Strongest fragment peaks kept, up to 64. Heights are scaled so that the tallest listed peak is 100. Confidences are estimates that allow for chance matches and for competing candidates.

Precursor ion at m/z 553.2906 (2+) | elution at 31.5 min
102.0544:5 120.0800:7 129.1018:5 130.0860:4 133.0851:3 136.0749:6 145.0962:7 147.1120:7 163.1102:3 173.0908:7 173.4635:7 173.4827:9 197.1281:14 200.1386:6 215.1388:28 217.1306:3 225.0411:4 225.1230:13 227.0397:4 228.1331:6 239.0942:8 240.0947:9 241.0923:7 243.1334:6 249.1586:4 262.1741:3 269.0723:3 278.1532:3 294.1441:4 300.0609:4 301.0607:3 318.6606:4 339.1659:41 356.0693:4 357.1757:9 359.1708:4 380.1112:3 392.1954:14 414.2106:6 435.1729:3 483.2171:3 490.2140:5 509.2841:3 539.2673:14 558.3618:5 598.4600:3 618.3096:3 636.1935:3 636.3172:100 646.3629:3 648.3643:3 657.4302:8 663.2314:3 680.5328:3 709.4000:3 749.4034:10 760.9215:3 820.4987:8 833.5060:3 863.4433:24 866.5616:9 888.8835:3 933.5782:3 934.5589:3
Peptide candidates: {"ELNLPFGGMK": "99%"}
Error: +2.6 ppm; Bonds covered: 7 of 9; From protein: 2-aminomuconic semialdehyde dehydrogenase (Aldh8a1, Q8BH00); Location: 452-461; Measured neutral mass: 1104.567 Da
Annotation:
102.0544 5 a1
120.0800 7 imm(F)
129.1018 5 y1-H2O
130.0860 4 y1-NH3
133.0851 3 ?
136.0749 6 ?
145.0962 7 ?
147.1120 7 y1
163.1102 3 ?
173.0908 7 ?
173.4635 7 ?
173.4827 9 ?
197.1281 14 ?
200.1386 6 internal-LN-CO
215.1388 28 a2
217.1306 3 ?
225.0411 4 ?
225.1230 13 b2-H2O
227.0397 4 ?
228.1331 6 internal-LN
239.0942 8 ?
240.0947 9 ?
241.0923 7 ?
243.1334 6 b2
249.1586 4 ?
262.1741 3 ?
269.0723 3 ?
278.1532 3 y2
294.1441 4 ?
300.0609 4 ?
301.0607 3 ?
318.6606 4 y6(2+)
339.1659 41 b3-H2O
356.0693 4 ?
357.1757 9 b3
359.1708 4 internal-PFGG
380.1112 3 ?
392.1954 14 y4
414.2106 6 ?
435.1729 3 ?
483.2171 3 ?
490.2140 5 internal-PFGGM
509.2841 3 ?
539.2673 14 y5
558.3618 5 ?
598.4600 3 ?
618.3096 3 ?
636.1935 3 ?
636.3172 100 y6
646.3629 3 ?
648.3643 3 ?
657.4302 8 ?
663.2314 3 ?
680.5328 3 ?
709.4000 3 ?
749.4034 10 y7
760.9215 3 ?
820.4987 8 ?
833.5060 3 ?
863.4433 24 y8
866.5616 9 ?
888.8835 3 ?
933.5782 3 ?
934.5589 3 ?

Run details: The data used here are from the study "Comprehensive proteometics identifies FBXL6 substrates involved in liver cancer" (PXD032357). The sample analysed here came from Mus musculus. Sample details: material: liver tissue; health: normal tissue. Peptides were generated by digestion with trypsin. Fragmentation: HCD; instrument: Orbitrap Fusion.